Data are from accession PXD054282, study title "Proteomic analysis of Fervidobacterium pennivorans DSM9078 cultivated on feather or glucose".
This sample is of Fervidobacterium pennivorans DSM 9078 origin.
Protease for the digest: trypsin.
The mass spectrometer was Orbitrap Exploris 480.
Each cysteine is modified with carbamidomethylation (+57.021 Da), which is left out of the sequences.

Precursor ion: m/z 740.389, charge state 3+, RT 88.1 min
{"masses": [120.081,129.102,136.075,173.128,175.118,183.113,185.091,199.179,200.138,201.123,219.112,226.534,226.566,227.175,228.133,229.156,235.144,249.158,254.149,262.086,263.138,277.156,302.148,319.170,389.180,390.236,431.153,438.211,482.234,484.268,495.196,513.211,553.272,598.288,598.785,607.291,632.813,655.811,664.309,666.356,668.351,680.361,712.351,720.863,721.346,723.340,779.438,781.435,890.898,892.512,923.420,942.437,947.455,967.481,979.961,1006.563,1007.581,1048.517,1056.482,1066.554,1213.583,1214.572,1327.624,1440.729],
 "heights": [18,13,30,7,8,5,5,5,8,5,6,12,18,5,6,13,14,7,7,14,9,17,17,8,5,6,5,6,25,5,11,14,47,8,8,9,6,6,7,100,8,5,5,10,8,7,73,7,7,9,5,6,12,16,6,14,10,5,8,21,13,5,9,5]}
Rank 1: GTIGTIHATDVM(+15.99)NLILAYSGR [50%] / GTLGTIHATDVM(+15.99)NLILAYSGR [50%]
These differ only by I and L, which have the same mass.
Peak identities (first sequence): 175.12 is y1; 319.17 is y3; 482.23 is y4; 553.27 is y5; 666.36 is y6; 779.44 is y7; 892.51 is y8; 1006.56 is y9; 680.36 is b7; 967.48 is b10; 1066.55 is b11; 1213.58 is b12; 607.29 is b12^2; 1327.62 is b13; 664.31 is b13^2; 1440.73 is b14; 720.86 is b14^2; 302.15 is y3-NH3; 254.15 is b3-H2O; 598.29 is b12-H2O^2; 655.81 is b13-NH3^2; 712.35 is b14-NH3^2; 199.18 is internal LI-CO; 200.14 is internal NL-CO; 227.18 is internal LI; 228.13 is internal NL; 262.09 is internal M(+15.99)N; 136.08 is Y immonium; 598.79 is b12-H2O^2 13C